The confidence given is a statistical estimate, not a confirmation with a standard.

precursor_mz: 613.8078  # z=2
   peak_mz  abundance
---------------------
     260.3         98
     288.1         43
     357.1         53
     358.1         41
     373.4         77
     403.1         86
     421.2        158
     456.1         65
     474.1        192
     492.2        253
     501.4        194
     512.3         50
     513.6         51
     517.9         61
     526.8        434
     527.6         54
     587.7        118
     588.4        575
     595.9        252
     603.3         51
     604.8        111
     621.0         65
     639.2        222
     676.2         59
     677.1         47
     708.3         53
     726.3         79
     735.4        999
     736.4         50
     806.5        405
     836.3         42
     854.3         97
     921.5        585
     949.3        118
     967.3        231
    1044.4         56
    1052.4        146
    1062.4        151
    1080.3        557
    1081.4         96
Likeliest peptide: SSMDAFSQILK
Match confidence: near certain
Mods: none | Monoisotopic mass: 1225.6013 Da | Precursor mass error: -0.2 ppm | Explained intensity: 86% | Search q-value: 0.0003 | Precursor neutral mass: 1225.601 Da | Residues the ladder does not order: none
Annotation:
mz,ion
260.3,y2
373.4,y3
501.4,y4
588.4,y5
735.4,y6
806.5,y7
921.5,y8
1052.4,y9
526.8,y9(2+)
421.2,b4
492.2,b5
639.2,b6
726.3,b7
854.3,b8
967.3,b9
1080.3,b10
517.9,y9-18(2+)
288.1,b3-18
403.1,b4-18
474.1,b5-18
708.3,b7-18
836.3,b8-18
949.3,b9-18
1062.4,b10-18
604.8,prec-18(2+)
736.4,y6+i
1081.4,b10+i

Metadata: The sample was prepared from Oryza sativa. Sample details: material: undifferentiated cultured cells; extract: tryptic digest. Digestion enzyme: trypsin. The instrument in this experiment was LTQ Orbitrap. Fragment m/z values are accurate only to about 0.5.